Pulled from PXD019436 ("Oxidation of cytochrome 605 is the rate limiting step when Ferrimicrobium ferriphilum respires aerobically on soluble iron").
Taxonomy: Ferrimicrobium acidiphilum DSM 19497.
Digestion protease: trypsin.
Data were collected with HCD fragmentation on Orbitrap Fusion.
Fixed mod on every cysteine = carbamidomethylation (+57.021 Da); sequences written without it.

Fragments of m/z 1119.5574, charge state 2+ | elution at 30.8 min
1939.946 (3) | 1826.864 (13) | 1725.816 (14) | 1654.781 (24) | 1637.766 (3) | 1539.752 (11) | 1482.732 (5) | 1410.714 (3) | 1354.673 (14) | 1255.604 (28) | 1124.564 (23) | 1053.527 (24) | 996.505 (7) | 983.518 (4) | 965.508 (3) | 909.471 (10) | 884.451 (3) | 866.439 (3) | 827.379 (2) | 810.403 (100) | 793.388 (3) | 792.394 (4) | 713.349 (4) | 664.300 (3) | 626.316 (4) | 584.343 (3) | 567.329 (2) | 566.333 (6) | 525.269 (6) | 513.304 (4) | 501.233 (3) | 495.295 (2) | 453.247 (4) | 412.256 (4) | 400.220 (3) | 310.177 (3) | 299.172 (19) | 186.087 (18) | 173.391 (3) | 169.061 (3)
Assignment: GQILTAN[+0.9840]GQVMAGSVPSTSQYK
ID confidence: very strong, 99%
Modified residues: deamidation on N7
Elemental formula: C95H156N26O34S
Calculated mass: 2237.0998 Da
Precursor mass error: +0.2 ppm
Backbone bonds with an ion: 18 of 21
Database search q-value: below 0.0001
Protein: Penicillin-binding protein A (pbpA, A0A0D8FUB7)
Location: 53-74
Order not shown by the fragments: G1-Q2, S19-Q20, Y21-K22
What each peak is:
m/z 169.061: b2-NH3
m/z 186.087: b2
m/z 299.172: b3
m/z 310.177: y2
m/z 412.256: b4
m/z 495.295: b5-H2O
m/z 501.233: int. PSTSQ
m/z 513.304: b5
m/z 525.269: y4
m/z 566.333: b6-H2O
m/z 584.343: b6
m/z 626.316: y5
m/z 664.300: int. PSTSQY
m/z 713.349: y6
m/z 792.394: y7-H2O
m/z 810.403: y7
m/z 866.439: b9-H2O
m/z 884.451: b9
m/z 909.471: y8
m/z 965.508: b10-H2O
m/z 983.518: b10
m/z 996.505: y9
m/z 1053.527: y10
m/z 1124.564: y11
m/z 1255.604: y12
m/z 1354.673: y13
m/z 1410.714: b15-H2O
m/z 1482.732: y14
m/z 1539.752: y15
m/z 1637.766: y16-NH3
m/z 1654.781: y16
m/z 1725.816: y17
m/z 1826.864: y18
m/z 1939.946: y19